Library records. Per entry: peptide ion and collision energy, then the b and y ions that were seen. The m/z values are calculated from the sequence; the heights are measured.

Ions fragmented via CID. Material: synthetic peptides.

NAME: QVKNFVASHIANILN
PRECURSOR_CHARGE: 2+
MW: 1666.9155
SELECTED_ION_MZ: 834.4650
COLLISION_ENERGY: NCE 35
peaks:
246.145 <2> y2
356.229 <1> b3
359.229 <2> y3
394.227 <1> b7^2+
441.246 <1> y8^2+
470.272 <1> b4
473.272 <4> y4
506.272 <1> b9^2+
526.298 <2> y10^2+
544.309 <7> y5
598.333 <9> b11^2+
617.341 <3> b5
655.354 <18> b12^2+
656.854 <2> y12^2+
657.393 <22> y6
711.896 <53> b13^2+
716.409 <12> b6
720.902 <11> y13^2+
768.438 <100> b14^2+
770.436 <15> y14^2+
787.446 <5> b7
794.452 <15> y7
874.478 <4> b8
881.484 <17> y8
952.521 <23> y9
1011.537 <7> b9
1051.589 <10> y10
1124.621 <13> b10
1195.658 <12> b11
1198.658 <5> y11
1309.701 <5> b12
1312.701 <8> y12
1422.785 <3> b13
1440.796 <2> y13
1535.869 <13> b14
1539.864 <1> y14

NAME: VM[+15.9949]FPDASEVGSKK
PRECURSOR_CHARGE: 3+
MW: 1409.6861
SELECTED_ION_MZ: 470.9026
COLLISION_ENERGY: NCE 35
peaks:
138.108 <1> y2^2+
147.113 <1> y1
210.134 <1> y4^2+
247.111 <14> b2
259.668 <3> y5^2+
275.208 <2> y2
324.190 <3> y6^2+
362.240 <2> y3
367.706 <4> y7^2+
394.180 <8> b3
403.224 <17> y8^2+
419.261 <18> y4
491.232 <1> b4
509.264 <21> y10^2+
518.330 <12> y5
582.798 <100> y11^2+
606.259 <6> b5
647.372 <6> y6
656.316 <39> y12^2+
677.296 <6> b6
734.404 <2> y7
764.328 <1> b7
805.441 <1> y8
893.371 <5> b8
920.468 <1> y9
1017.521 <1> y10
1136.493 <1> b11
1164.589 <1> y11

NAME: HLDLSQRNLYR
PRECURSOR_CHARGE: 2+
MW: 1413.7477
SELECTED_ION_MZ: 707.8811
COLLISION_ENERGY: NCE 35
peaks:
251.150 <9> b2
338.182 <2> y2
347.680 <1> b6^2+
366.177 <8> b3
425.238 <1> y6^2+
425.730 <1> b7^2+
451.266 <3> y3
468.754 <1> y7^2+
479.261 <3> b4
482.752 <2> b8^2+
525.296 <100> y8^2+
539.294 <5> b9^2+
565.309 <9> y4
566.293 <4> b5
582.810 <18> y9^2+
620.825 <6> b10^2+
639.352 <6> y10^2+
694.352 <1> b6
721.410 <1> y5
849.469 <1> y6
850.453 <5> b7
936.501 <2> y7
964.496 <2> b8
1049.585 <11> y8
1077.580 <3> b9
1164.612 <2> y9
1240.643 <16> b10
1277.696 <1> y10

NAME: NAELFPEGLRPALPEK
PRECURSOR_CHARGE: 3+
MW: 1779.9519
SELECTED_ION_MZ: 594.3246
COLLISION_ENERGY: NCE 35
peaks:
186.087 <7> b2
187.108 <1> y3^2+
276.155 <1> y2
279.168 <1> y5^2+
315.130 <13> b3
373.208 <1> y3
405.745 <1> y7^2+
428.214 <13> b4
462.287 <1> y8^2+
486.292 <1> y4
490.798 <1> y9^2+
555.319 <2> y10^2+
557.329 <1> y5
564.296 <3> b10^2+
575.282 <8> b5
603.846 <43> y11^2+
612.822 <1> b11^2+
648.341 <1> b12^2+
654.382 <1> y6
672.335 <1> b6
677.380 <100> y12^2+
733.922 <91> y13^2+
801.378 <1> b7
810.483 <1> y7
817.930 <2> b15^2+
833.962 <2> y15^2+
858.399 <1> b8
923.567 <1> y8
971.483 <1> b9
980.589 <1> y9
1127.584 <1> b10
1206.684 <1> y11
1224.637 <1> b11

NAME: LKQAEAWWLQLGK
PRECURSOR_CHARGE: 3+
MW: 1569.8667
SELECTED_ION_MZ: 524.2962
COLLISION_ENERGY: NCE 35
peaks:
147.113 <1> y1
159.113 <4> y3^2+
204.134 <7> y2
221.145 <1> b4^2+
223.142 <2> y4^2+
242.186 <9> b2
279.684 <6> y5^2+
317.218 <11> y3
321.184 <2> b6^2+
370.245 <8> b3
372.724 <34> y6^2+
414.224 <38> b7^2+
441.282 <10> b4
445.277 <49> y4
465.763 <17> y7^2+
501.282 <29> y8^2+
507.264 <100> b8^2+
558.361 <75> y5
563.806 <20> b9^2+
565.803 <4> y9^2+
570.325 <14> b5
627.835 <8> b10^2+
641.362 <20> b6
665.351 <14> y11^2+
684.377 <13> b11^2+
712.888 <9> b12^2+
729.399 <8> y12^2+
744.440 <52> y6
827.441 <19> b7
930.520 <4> y7
1001.557 <1> y8
1013.520 <3> b8
1126.604 <1> b9
1130.599 <1> y9

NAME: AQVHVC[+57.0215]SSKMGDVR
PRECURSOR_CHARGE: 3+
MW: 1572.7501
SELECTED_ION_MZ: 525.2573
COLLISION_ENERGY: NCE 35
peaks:
175.119 <3> y1
195.111 <1> y3^2+
200.103 <4> b2
268.153 <1> b5^2+
274.187 <40> y2
289.142 <1> y5^2+
299.171 <1> b3
348.168 <1> b6^2+
353.189 <1> y6^2+
389.214 <1> y3
435.200 <1> b8^2+
436.230 <11> b4
440.221 <2> y8^2+
446.236 <9> y4
499.248 <9> b9^2+
520.237 <1> y9^2+
535.299 <2> b5
564.768 <2> b10^2+
569.771 <3> y10^2+
577.276 <4> y5
593.279 <1> b11^2+
638.300 <13> y11^2+
650.792 <100> b12^2+
687.834 <15> y12^2+
695.329 <1> b6
700.326 <3> b13^2+
705.371 <2> y6
782.361 <1> b7
792.403 <1> y7
869.393 <2> b8
879.435 <1> y8
997.488 <1> b9
1039.466 <1> y9
1138.534 <1> y10